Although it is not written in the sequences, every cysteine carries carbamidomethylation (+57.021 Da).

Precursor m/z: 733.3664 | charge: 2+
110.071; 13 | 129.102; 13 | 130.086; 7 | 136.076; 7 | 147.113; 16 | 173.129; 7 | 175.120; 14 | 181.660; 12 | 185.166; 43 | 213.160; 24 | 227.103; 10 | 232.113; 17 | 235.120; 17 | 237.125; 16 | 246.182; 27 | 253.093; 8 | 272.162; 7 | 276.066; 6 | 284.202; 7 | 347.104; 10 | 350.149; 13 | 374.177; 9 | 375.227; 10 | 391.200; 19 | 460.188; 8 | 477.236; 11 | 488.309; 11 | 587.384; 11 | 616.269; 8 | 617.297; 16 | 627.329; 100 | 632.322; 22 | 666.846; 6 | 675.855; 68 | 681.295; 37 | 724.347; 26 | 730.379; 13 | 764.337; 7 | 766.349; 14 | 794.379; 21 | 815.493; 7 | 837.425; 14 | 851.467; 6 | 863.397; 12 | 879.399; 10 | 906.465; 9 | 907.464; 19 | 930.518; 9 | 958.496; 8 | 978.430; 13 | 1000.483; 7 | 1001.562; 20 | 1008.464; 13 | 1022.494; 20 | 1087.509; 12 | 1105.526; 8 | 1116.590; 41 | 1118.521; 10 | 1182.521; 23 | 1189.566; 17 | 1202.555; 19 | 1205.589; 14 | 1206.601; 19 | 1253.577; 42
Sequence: DPHDADDIVLEVK
ID confidence: probable, 90%
Modifications: none
Elemental formula: C63H100N16O24
Mass error: +5.9 ppm
Bond coverage: 11 of 12
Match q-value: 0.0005
From protein: Peptide chain release factor 1 (prfA, P9WHG3)
Location: 100-112
Protein's organism: Mycobacterium tuberculosis
Stretches of unproven order: D7-I8
Identified fragments: imm H at 110.071, y(1)-H2O at 129.102, y(1)-NH3 at 130.086, y(1) at 147.113, y(2) at 246.182, b(3) at 350.149, y(3) at 375.227, y(4) at 488.309, y(5) at 587.384, y(11)²⁺ at 627.329, y(12)-H2O²⁺ at 666.846, y(12)²⁺ at 675.855, y(7) at 815.493, y(8) at 930.518, b(9) at 978.430, y(9) at 1001.562, y(10) at 1116.590, b(11)-H2O at 1202.555
Probably co-isolated: LVACDLIGM(+15.99)GASDK (2+), giving b(2) at 213.160, y(5) at 477.236, y(7) at 681.295, y(8) at 794.379, y(9) at 907.464, y(10) at 1022.494, y(11) at 1182.521

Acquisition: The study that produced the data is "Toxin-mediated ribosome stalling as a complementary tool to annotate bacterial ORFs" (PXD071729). Sample: Mycobacterium tuberculosis H37Rv. Digestion: trypsin. For these measurements the instrument was Orbitrap Eclipse.